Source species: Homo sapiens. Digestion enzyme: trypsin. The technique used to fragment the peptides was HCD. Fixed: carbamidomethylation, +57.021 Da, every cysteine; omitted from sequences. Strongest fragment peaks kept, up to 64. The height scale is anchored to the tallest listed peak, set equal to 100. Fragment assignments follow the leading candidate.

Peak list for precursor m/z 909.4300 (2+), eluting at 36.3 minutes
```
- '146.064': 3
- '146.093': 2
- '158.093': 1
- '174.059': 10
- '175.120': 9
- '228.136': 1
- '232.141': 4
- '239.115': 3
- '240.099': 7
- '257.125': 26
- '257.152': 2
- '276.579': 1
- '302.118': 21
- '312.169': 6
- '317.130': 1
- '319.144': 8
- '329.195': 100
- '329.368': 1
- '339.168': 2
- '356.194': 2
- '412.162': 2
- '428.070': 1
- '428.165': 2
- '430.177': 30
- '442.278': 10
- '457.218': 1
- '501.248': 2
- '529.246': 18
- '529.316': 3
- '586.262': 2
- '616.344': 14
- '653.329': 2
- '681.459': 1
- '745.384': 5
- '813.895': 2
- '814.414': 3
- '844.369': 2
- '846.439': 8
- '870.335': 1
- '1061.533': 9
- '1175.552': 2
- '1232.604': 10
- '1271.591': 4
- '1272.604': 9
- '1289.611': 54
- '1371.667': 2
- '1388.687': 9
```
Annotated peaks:
mz,ion
175.120,y1 +R
232.141,y2 +G
329.195,y3 +P
442.278,y4 +L
529.316,y5 +S
616.344,y6 +S
745.384,y7 +E
846.439,y8 +T
1061.533,y10 +SQ
1175.552,y11 +N
1232.604,y12 +G
1289.611,y13 +G
1388.687,y14 +V
174.059,b1 +(ac)-M
302.118,b2 +Q
430.177,b3 +Q
529.246,b4 +V
586.262,b5 +G
844.369,b8 +GNS
158.093,y1-NH3
312.169,y3-NH3
1271.591,y13-H2O
1272.604,y13-NH3
1371.667,y14-NH3
813.895,y16-H2O^2
412.162,b3-H2O
146.064,a1
501.248,a4
228.136,internal QV
257.125,internal QQ
356.194,internal QQV
Best candidate: (ac)-MQQVGGNSQTESSLPGR
Reliability: 99%
Modifications: acetylation on the N-terminus
Formula: C72H120N24O29S
Calculated monoisotopic mass: 1816.8374 Da
Precursor error: +4.4 ppm
Share of listed intensity explained: 91%
Bond coverage: 16 of 16
Source protein: C-Jun-amino-terminal kinase-interacting protein 3 (MAPK8IP3, Q9UPT6)
Location: 184-200
Organism: Homo sapiens
Stretches of unproven order: none